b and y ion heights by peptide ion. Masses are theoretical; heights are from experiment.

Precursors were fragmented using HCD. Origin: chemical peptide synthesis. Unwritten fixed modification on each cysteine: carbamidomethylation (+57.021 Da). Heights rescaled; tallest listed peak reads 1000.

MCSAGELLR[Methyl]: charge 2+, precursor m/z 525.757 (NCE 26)
189.135; 50 (y1) | 292.078; 380 (b2) | 302.219; 20 (y2) | 379.110; 70 (b3) | 415.303; 50 (y3) | 450.148; 20 (b4) |
460.237; 250 (y8++) | 544.345; 50 (y4) | 601.367; 240 (y5) | 672.404; 200 (y6) | 759.436; 1000 (y7) | 919.467; 170 (y8)

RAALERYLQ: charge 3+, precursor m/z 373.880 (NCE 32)
147.076; 260 (y1) | 228.146; 70 (b2) | 260.160; 30 (y2) | 299.183; 330 (b3) | 349.209; 1000 (b6++) | 412.267; 130 (b4) |
430.741; 240 (b7++) | 487.283; 90 (b8++) | 541.309; 120 (b5) | 579.325; 40 (y4) | 708.367; 50 (y5)

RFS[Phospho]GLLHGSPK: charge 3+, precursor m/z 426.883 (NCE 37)
147.113; 460 (y1) | 244.166; 1000 (y2) | 263.143; 620 (y5++) | 304.177; 410 (b2) | 319.685; 60 (y6++) | 331.198; 280 (y3) |
388.219; 470 (y4) | 474.726; 130 (b8++) | 525.278; 480 (y5) | 528.197; 80 (b4) | 638.362; 150 (y6) | 641.281; 350 (b5) |
754.365; 280 (b6)

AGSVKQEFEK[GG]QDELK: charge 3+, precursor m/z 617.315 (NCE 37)
129.066; 480 (b2) | 147.113; 1000 (y1) | 216.098; 430 (b3) | 260.197; 840 (y2) | 315.166; 230 (b4) | 350.685; 20 (b7++) |
389.239; 320 (y3) | 437.735; 50 (y6++) | 443.261; 210 (b5) | 504.266; 670 (y4) | 571.320; 360 (b6) | 575.791; 20 (y8++) |
632.325; 610 (y5) | 700.362; 590 (b7) | 704.341; 20 (y10++) | 768.389; 110 (y11++) | 817.923; 20 (y12++) | 847.431; 190 (b8) |
861.439; 30 (y13++) | 874.463; 440 (y6) | 889.950; 20 (y14++) | 976.473; 140 (b9) | 1003.505; 220 (y7) | 1150.574; 130 (y8) |
1279.616; 100 (y9) | 1407.675; 80 (y10)

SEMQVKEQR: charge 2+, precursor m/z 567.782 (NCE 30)
175.119; 433 (y1) | 217.082; 700 (b2) | 303.178; 600 (y2) | 348.122; 133 (b3) | 394.225; 33 (y6++) | 432.220; 333 (y3) |
459.745; 1000 (y7++) | 476.181; 233 (b4) | 524.266; 100 (y8++) | 560.315; 700 (y4) | 575.249; 67 (b5) | 659.383; 800 (y5) |
787.442; 500 (y6) | 832.387; 233 (b7) | 918.483; 567 (y7)

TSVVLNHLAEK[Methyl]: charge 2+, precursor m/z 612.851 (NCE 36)
161.128; 160 (y1) | 189.087; 450 (b2) | 288.155; 400 (b3) | 290.171; 90 (y2) | 306.179; 60 (y5++) | 361.208; 320 (y3) |
363.201; 90 (y6++) | 387.224; 140 (b4) | 419.743; 160 (y7++) | 469.277; 260 (y8++) | 474.292; 320 (y4) | 518.811; 100 (y9++) |
562.327; 70 (y10++) | 611.351; 430 (y5) | 725.394; 680 (y6) | 751.410; 30 (b7) | 838.478; 1000 (y7) | 864.494; 30 (b8) |
935.531; 10 (b9) | 937.547; 780 (y8) | 1036.615; 230 (y9) | 1123.647; 50 (y10)

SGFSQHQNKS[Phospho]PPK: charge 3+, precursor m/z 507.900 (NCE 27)
145.061; 140 (b2) | 147.113; 20 (y1) | 244.166; 40 (y2) | 292.129; 50 (b3) | 341.218; 280 (y3) | 439.710; 20 (y7++) |
507.741; 40 (b9++) | 508.240; 1000 (y8++) | 572.269; 30 (y9++) | 591.240; 30 (b10++) | 615.785; 590 (y10++) | 636.312; 10 (y5) |
644.279; 10 (b6) | 689.319; 400 (y11++) | 717.830; 230 (y12++) | 750.355; 10 (y6) | 1015.472; 20 (y8)

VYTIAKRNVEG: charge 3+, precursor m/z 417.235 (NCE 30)
205.082; 20 (y2) | 263.139; 90 (b2) | 351.698; 30 (y6++) | 364.187; 20 (b3) | 387.217; 200 (y7++) | 443.759; 300 (y8++) |
473.777; 40 (b8++) | 494.283; 1000 (y9++) | 574.294; 110 (y5) | 575.814; 740 (y10++) | 702.389; 220 (y6) | 773.426; 820 (y7) |
886.510; 200 (y8) | 946.547; 10 (b8) | 987.558; 40 (y9)

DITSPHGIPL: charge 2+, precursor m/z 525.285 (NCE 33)
132.102; 90 (y1) | 229.118; 210 (b2) | 229.155; 1000 (y2) | 330.166; 40 (b3) | 411.229; 30 (y8++) | 536.319; 30 (y5) |
633.372; 80 (y6) | 651.310; 10 (b6) | 708.331; 140 (b7) | 720.404; 40 (y7)

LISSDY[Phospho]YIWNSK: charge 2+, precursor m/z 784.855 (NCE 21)
147.113; 30 (y1) | 227.175; 510 (b2) | 234.145; 100 (y2) | 314.207; 160 (b3) | 348.188; 170 (y3) | 401.239; 10 (b4) |
516.266; 60 (b5) | 534.267; 340 (y4) | 584.739; 40 (y8++) | 628.255; 60 (y9++) | 647.351; 80 (y5) | 671.771; 950 (y10++) |
728.313; 150 (y11++) | 759.296; 30 (b6) | 810.414; 90 (y6) | 922.359; 100 (b7) | 1035.443; 140 (b8) | 1053.444; 110 (y7) |
1168.471; 120 (y8) | 1221.523; 70 (b9) | 1255.503; 250 (y9) | 1335.566; 40 (b10) | 1342.535; 1000 (y10) | 1422.598; 10 (b11)